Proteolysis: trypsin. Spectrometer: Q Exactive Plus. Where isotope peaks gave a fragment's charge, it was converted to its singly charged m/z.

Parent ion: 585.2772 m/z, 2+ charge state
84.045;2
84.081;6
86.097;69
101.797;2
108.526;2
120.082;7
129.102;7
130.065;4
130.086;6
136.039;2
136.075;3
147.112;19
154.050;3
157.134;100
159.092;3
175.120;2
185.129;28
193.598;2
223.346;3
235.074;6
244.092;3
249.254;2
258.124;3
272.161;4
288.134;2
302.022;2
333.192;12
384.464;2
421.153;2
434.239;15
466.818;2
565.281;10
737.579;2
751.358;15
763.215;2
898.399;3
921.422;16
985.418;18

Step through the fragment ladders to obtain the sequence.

The precursor's neutral mass is 1168.540 Da, given m/z 585.2772 and charge 2+.

y series read C-terminus first; origin at water plus a proton (19.018):
y1 147.112: +128.094 = K
y2 333.192: +186.080 = W
y3 434.239: +101.047 = T
y4 565.281: +131.042 = M
y5 751.358: +186.077 = W
y6 898.399: +147.041 = M(+15.99)
y7 985.418: +87.019 = S
What is left from the last y ion to MH+: 184.13 = a gap, perhaps A + L/I

b series, reading in from the N-terminus, initial value a proton (1.007):
b2 185.129: +184.122 = a gap, perhaps A + L/I
b3 272.161: +87.032 = S

From these steps alone: <gap 184.122>SM[Oxidation]WMTWK.

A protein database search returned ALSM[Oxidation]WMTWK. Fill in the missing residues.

AL weighs 184.121, for the gap of 184.122.
Whole peptide: calculated 1168.541 Da, measured 1168.540.

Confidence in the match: firm
Assignments:
84.081	K-NH3 immonium
86.097	L/I immonium
129.102	y1-H2O
130.086	y1-NH3
147.112	y1
157.134	a2
159.092	W immonium
185.129	b2
235.074	int. SM[Oxidation]
272.161	b3
288.134	int. TW
333.192	y2
421.153	int. SM[Oxidation]W
434.239	y3
565.281	y4
751.358	y5
898.399	y6
921.422	y7-CH4SO
985.418	y7